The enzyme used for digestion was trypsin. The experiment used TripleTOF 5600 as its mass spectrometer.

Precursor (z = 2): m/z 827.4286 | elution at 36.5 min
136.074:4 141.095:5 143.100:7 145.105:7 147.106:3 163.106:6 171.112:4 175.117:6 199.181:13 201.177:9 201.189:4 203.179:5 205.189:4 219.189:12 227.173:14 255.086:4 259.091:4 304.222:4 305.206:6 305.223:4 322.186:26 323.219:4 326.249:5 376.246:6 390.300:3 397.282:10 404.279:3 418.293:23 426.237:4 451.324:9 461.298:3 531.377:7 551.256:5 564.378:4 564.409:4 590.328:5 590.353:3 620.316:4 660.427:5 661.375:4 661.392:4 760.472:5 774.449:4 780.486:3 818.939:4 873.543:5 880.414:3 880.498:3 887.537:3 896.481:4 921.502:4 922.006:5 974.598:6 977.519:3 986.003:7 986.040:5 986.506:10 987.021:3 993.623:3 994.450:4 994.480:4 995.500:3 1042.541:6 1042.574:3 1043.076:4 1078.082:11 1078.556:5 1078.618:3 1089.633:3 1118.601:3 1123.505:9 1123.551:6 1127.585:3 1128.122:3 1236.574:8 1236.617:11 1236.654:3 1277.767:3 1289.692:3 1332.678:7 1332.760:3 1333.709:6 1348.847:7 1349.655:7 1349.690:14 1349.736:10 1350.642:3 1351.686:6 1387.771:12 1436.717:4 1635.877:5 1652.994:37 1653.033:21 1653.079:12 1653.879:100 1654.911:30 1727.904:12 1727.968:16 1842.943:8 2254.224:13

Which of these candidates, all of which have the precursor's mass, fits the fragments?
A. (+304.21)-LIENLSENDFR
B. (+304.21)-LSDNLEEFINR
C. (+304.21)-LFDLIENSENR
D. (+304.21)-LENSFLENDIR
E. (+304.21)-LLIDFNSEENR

A.

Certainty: 99%
Annotated peaks:
- 175.117: y1
- 322.186: y2
- 390.300: a1
- 418.293: b1
- 531.377: b2
- 551.256: y4
- 660.427: b3
- 774.449: b4
- 818.939: p-17^2+
- 880.414: y7
- 887.537: b5
- 974.598: b6
- 994.450: y8
- 1123.505: y9
- 1236.574: y10
- 1332.678: b9